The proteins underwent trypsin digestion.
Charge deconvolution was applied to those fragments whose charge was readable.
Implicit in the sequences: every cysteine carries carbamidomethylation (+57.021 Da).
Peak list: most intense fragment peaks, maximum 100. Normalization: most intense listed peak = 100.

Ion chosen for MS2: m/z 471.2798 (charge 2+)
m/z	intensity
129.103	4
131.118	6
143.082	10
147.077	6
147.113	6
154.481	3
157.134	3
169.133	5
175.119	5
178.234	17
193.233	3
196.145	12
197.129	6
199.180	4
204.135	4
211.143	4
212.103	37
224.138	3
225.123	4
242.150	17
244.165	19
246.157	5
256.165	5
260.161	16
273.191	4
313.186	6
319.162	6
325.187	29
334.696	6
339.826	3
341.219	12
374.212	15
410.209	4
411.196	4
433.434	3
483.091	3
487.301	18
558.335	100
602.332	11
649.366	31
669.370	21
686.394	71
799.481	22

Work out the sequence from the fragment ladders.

The precursor at m/z 471.2798 with charge 2+ has a neutral mass of 940.545 Da.

y series read C-terminus first; origin at water plus a proton (19.018):
y1 175.119: +156.101 = R
y2 246.157: +71.038 = A
y3 374.212: +128.055 = Q
y4 487.301: +113.089 = L/I
y5 558.335: +71.034 = A
y6 686.394: +128.059 = Q
y7 799.481: +113.087 = L/I
MH+ minus the last y ion: 142.07 = a mass that would fit A + A

Reading from the N-terminal end, the b series starts at a proton (1.007):
b2 143.082: +142.075 = a mass that would fit A + A
b3 256.165: +113.083 = L/I

Together the steps give {142.075}LQALQAR, with each open stretch written as its mass. Mass does not tell L from I, so L stands for either.

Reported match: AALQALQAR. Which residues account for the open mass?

142.075 Da is AA, whose residues add up to 142.074.
Calculated mass 940.545 Da; observed 940.545 Da.

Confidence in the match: 99%
Matched peaks:
  558.34 y5
  686.39 y6
  799.48 y7
  669.37 y6-NH3
  487.30 y4
  242.15 LQ internal
  374.21 y3
  143.08 b2
  313.19 ALQ internal
  246.16 y2
  256.17 b3
  175.12 y1